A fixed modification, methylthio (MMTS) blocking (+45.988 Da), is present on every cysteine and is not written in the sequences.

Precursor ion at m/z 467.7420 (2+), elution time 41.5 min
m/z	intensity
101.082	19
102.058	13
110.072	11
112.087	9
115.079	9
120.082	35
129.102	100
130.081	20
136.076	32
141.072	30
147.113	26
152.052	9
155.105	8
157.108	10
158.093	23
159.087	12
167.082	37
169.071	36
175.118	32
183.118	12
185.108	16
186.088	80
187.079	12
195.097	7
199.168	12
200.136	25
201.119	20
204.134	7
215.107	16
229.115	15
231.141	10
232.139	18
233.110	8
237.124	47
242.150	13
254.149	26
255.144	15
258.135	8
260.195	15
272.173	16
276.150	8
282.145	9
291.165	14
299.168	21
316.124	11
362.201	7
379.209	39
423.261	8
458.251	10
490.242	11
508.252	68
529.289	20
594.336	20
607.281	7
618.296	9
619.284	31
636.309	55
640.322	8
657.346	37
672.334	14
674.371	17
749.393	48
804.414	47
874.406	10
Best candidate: ANLQEFGR [99%]
PTMs: none
Formula: C40H63N13O13
Precursor mass error: +2.8 ppm
Matched intensity: 36%
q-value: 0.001
Order not shown by the fragments: A1-N2
Annotation: 112.087 imm. R-NH3; 120.082 imm. F; 157.108 y1-H2O; 158.093 a2; 175.118 y1; 186.088 b2; 232.139 y2; 282.145 b3-NH3; 299.168 b3; 379.209 y3; 490.242 y4-H2O; 508.252 y4; 618.296 y5-H2O; 619.284 y5-NH3; 636.309 y5; 749.393 y6

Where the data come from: Sample from Solanum tuberosum. Conditions of this sample: material: tuber tissue. The protein sample was treated with trypsin for digestion. The mass spectrometer was Q Exactive.